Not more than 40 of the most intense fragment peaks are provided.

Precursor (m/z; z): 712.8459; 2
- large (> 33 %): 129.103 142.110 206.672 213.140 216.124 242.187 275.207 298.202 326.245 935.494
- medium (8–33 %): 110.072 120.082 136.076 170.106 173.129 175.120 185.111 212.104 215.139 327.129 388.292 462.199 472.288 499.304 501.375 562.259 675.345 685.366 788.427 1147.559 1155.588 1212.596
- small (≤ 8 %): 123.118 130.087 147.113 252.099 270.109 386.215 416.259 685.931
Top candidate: DPGGYFIINGSER [confident]
Monoisotopic mass: 1423.6732 Da | Matched intensity: 24% | Taxon: Pyrococcus furiosus | Measured neutral mass: 1423.677 Da
What each peak is:
imm(F)	120.082
imm(Y)	136.076
y1	175.120
int(PGG)	212.104
b3-H2O	252.099
b3	270.109
b4	327.129
y5	562.259
y6	675.345
y7	788.427
y8	935.494
y10	1155.588
y11	1212.596

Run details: Organism(s): Pyrococcus furiosus. Conditions of this sample: material: His-tag affinity eluate from cell lysate; genotype: His-tagged rpoD (RNA polymerase subunit D); treatment: pulldown bait: His-tagged RNA polymerase; time: 12 hours growth; medium: half-strength SME with yeast extract, peptone, pyruvate; setting: 95 °C, anaerobic. The proteins were cleaved with trypsin. Spectra were acquired on Q Exactive HF.